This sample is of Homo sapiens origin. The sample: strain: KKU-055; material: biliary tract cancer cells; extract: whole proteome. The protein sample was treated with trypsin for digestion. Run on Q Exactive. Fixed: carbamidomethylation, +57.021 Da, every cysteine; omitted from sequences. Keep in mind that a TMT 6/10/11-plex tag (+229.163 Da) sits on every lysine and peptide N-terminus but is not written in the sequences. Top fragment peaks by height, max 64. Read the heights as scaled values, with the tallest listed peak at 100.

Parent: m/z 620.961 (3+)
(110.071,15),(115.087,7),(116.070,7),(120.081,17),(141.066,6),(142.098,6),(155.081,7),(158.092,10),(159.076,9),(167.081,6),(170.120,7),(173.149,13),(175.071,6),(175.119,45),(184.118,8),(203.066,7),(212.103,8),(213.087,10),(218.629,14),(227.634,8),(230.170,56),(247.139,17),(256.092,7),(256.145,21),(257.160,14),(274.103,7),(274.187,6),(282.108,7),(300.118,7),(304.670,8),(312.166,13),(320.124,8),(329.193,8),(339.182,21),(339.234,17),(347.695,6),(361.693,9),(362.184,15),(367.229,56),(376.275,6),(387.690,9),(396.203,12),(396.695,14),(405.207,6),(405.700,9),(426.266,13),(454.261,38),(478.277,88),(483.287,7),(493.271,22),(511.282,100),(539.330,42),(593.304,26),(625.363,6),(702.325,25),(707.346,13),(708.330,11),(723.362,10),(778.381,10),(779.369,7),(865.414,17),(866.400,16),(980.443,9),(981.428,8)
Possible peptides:
#1 HSGPN(deam)SADSANDGFVR [0.95]
Modifications: deamidation on N5; Chemical formula: C74[13C]4H118N23[15N]O29; Share of listed intensity explained: 75%; Bonds covered: 14 of 15; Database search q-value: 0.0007; Protein's organism: Homo sapiens; Neutral mass: 1859.861 Da; Residues whose order the peaks leave open: G13-F14
Peak labels: b3 511.282, y4 478.277, b1 367.229, whole tag 230.170, y1 175.119, b2 454.261, y5 593.304, b3-18 493.271, b3^2+ 256.145, y8 865.414, imm. F 120.081, b3-18^2+ 247.139, a1 339.234, b5^2+ 362.184, imm. H 110.071, b2-18^2+ 218.629, b6-18^2+ 396.695, y2-17 257.160, y6 707.346, a2 426.266, y1-17 158.092, b5 723.362, internal-PN(deam) 213.087, y7 778.381, y9 980.443, b6^2+ 405.700, internal-SA 159.076, b1^2+ 184.118, b4^2+ 304.670, b2^2+ 227.634, internal-DGF 320.124, internal-PN(deam)S-18 282.108, internal-PN(deam)S 300.118, a3 483.287, internal-N(deam)SA 274.103, internal-N(deam)SA-18 256.092, internal-N(deam)S 203.066, internal-GP 155.081, y2 274.187, internal-SA-18 141.066, internal-N(deam)S-28 175.071